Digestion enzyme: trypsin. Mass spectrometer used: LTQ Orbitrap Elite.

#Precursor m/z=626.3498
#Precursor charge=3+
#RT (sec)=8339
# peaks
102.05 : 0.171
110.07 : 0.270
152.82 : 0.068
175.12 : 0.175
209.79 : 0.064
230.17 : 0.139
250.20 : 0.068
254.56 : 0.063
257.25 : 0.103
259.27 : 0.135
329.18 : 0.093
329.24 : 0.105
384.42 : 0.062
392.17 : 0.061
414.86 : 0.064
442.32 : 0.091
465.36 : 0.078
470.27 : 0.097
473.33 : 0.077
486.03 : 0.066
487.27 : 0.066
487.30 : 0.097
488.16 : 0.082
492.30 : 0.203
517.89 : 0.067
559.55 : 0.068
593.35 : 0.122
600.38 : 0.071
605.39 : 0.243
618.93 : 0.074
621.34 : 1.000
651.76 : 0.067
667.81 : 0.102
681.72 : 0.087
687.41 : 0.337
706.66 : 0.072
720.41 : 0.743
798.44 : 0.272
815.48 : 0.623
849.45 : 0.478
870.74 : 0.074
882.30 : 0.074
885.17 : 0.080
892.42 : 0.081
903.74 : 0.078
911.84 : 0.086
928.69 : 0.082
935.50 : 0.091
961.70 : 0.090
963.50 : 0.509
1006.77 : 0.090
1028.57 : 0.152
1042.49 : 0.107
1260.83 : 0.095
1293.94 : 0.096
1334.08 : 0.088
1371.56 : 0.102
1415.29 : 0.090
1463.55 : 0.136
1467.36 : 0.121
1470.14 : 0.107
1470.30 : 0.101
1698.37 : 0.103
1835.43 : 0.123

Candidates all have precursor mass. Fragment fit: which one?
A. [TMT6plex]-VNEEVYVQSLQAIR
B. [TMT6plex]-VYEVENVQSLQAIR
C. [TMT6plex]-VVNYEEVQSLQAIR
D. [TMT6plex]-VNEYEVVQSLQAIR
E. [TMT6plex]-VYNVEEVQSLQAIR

Selected: B, [TMT6plex]-VYEVENVQSLQAIR.

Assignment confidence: secure, 99%
Assigned peaks:
102.05	imm E
175.12	y1
230.17	intact tag
329.18	internal QSL
329.24	b1
470.27	y4-NH3
487.30	y4
492.30	b2
593.35	a3
600.38	y5
621.34	b3
687.41	y6
720.41	b4
798.44	y7-NH3
815.48	y7
849.45	b5
935.50	a6
963.50	b6
1028.57	y9